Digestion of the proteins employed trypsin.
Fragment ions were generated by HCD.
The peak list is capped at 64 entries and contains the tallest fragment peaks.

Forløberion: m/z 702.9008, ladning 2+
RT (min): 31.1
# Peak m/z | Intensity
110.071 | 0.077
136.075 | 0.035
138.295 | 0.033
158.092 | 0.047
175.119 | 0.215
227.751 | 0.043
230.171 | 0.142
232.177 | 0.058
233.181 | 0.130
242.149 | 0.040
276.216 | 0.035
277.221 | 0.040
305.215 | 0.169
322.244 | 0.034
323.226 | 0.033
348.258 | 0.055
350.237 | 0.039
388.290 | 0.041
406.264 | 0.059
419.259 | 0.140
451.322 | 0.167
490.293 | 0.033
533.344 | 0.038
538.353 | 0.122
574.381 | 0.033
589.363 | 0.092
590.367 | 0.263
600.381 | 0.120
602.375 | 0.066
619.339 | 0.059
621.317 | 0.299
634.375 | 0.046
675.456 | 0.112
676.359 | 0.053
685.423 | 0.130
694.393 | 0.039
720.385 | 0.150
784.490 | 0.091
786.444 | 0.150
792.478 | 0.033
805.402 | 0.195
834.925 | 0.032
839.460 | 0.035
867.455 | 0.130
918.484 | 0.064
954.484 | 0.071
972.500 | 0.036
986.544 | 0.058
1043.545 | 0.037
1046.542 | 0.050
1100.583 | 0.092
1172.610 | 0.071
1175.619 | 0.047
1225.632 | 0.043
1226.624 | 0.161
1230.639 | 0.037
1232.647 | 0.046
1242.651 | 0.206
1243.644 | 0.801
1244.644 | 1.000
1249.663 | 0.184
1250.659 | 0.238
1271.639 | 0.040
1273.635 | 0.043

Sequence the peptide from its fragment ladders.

Charge 2+ and m/z 702.9008 put the neutral mass of the precursor at 1403.787 Da.

y series read C-terminus first; origin at water plus a proton (19.018):
y1 451.322: +432.304 = K(+304.21)
y2 538.353: +87.031 = S
y3 685.423: +147.070 = F
y4 784.490: +99.067 = V
y6 986.544: +202.054 = a gap (could be D + S, in either order)
Interval from the last y ion to the full peptide (MH+): 418.25 = N with the terminal +304.21

From the N-terminus, the b series, with one proton (1.007) as its origin:
b1 419.259: +418.252 = N with the terminal +304.21
b3 621.317: +202.058 = a gap (could be A + M, or D + S, in either order)
b4 720.385: +99.068 = V
b5 867.455: +147.070 = F
b6 954.484: +87.029 = S
Subtract the last b ion from the whole peptide (MH+, less water): 432.30 = K(+304.21)

That gives [TMTpro]-N(202.058 Da)VFSK[TMTpro]; these steps do not settle the rest.

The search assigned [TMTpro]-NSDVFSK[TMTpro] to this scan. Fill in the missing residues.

202.058: SD, 202.059 by calculation
The peptide's calculated mass is 1403.791 Da.

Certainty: confident
Interpreted peaks: 305.215 intact tag, 419.259 b1, 451.322 y1, 538.353 y2, 621.317 b3, 685.423 y3, 694.393 p-NH3++, 720.385 b4, 784.490 y4, 839.460 a5, 867.455 b5, 954.484 b6, 986.544 y6